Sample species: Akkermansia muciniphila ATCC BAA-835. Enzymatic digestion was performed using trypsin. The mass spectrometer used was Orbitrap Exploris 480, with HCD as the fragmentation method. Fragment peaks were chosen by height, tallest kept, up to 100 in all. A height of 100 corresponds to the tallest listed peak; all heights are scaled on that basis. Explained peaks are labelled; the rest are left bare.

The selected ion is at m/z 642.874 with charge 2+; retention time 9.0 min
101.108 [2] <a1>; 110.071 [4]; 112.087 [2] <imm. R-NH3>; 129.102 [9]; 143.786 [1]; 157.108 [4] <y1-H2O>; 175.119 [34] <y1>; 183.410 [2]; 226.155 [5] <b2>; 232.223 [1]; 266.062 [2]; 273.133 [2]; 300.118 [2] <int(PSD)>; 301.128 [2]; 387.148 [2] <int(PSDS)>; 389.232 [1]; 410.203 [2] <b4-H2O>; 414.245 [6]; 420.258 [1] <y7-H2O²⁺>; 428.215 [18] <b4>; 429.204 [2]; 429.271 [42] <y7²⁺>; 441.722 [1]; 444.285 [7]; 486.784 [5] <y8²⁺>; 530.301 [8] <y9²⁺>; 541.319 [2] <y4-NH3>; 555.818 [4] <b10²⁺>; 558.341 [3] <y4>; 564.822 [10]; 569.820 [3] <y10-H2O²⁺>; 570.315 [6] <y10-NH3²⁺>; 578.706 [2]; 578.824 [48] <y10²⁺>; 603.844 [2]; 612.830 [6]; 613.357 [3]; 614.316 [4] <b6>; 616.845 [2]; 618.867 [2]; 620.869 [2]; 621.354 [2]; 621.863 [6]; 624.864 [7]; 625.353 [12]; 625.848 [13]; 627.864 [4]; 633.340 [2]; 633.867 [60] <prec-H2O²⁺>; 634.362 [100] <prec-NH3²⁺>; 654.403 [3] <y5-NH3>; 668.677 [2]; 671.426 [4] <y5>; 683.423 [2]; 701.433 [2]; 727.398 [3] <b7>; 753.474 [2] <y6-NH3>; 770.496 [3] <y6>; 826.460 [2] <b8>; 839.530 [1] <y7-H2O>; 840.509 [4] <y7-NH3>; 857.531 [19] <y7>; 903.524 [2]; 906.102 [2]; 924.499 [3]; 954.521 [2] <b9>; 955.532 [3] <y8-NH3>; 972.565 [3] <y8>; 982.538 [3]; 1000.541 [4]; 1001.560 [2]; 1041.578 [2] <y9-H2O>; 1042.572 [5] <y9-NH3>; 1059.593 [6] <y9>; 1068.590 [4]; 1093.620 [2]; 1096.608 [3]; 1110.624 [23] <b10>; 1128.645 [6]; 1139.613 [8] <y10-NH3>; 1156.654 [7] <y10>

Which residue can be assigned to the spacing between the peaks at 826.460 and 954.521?
Spacing 128.061 -> glutamine (Q), residue mass 128.059.

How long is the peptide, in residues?
A total of 11 residues.

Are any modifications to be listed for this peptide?
Nope.

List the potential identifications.
KPSDSVIVQRR (0.99)

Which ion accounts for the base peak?
m/z 634.362, ion prec-NH3²⁺, the whole peptide after loss of ammonia.

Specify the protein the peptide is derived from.
Large ribosomal subunit protein uL2 (rplB, B2UMT7), residues 265 to 275.

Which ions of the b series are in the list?
b2, b4, b6, b7, b8, b9 and b10.